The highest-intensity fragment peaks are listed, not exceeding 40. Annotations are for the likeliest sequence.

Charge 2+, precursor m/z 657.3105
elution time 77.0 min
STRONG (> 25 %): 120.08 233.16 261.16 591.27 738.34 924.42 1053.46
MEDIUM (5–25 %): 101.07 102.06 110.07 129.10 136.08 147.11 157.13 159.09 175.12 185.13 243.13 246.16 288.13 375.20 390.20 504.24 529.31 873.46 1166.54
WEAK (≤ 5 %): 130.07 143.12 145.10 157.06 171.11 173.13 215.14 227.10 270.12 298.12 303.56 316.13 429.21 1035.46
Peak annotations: Imm-E = 102.06, Imm-F = 120.08, Imm-W = 159.09, y1 = 175.12, internal-LE-CO = 215.14, a2 = 233.16, internal-LE = 243.13, y2 = 246.16, b2 = 261.16, internal-EW-CO = 288.13, internal-EW-H2O = 298.12, internal-EW = 316.13, y3 = 375.20, b3 = 390.20, internal-LEW = 429.21, y4 = 504.24, y5 = 591.27, y6 = 738.34, y7 = 924.42, y8-H2O = 1035.46, y8 = 1053.46, y9 = 1166.54
Sequence: FLEWFSEEAR
Confidence in the match: firm, 99%
Modified residues: none
Calculated monoisotopic mass: 1312.6088 Da
Error: -1.8 ppm
Intensity explained: 84%
Protein match: Succinate-semialdehyde dehydrogenase (ALDH5A1, A0AAA9TXM1)
Protein's organism: Bos taurus
Measured neutral mass: 1312.606 Da
Termini: one end was not made by the enzyme
Order taken from the database: none

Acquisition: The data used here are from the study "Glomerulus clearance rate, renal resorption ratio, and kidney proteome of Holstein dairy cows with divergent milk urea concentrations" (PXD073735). Organism of origin: Bos taurus. Experimental condition: strain: German Holstein; material: kidney cortex and medulla; medium: total mixed ration, 15% crude protein. The enzyme used for digestion was trypsin. Mass spectrometer: Q Exactive HF.